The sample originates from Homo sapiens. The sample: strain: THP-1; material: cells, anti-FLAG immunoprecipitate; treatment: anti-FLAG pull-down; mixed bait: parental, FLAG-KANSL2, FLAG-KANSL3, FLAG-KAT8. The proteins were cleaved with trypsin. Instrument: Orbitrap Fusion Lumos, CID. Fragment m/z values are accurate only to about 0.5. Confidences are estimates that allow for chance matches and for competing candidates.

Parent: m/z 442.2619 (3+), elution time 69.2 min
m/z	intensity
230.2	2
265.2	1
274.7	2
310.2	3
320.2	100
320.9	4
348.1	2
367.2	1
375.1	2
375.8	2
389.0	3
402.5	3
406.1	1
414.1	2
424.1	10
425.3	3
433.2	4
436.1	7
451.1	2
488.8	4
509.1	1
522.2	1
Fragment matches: -
Matches:
1. [+304.2071]-QDAGTPK[+304.2071] (fairly confident, 90%)
Chemical formula: C45[13C]14H99N11[15N]4O18
Monoisotopic mass: 1323.7644 Da
Precursor error: -0.4 ppm
Backbone bonds with an ion: 0 of 6
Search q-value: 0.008
Protein: 1-phosphatidylinositol 4,5-bisphosphate phosphodiesterase gamma-1 (PLCG1, P19174)
Location: 614-620
Observed mass: 1323.764 Da
Order taken from the database: Q1-K7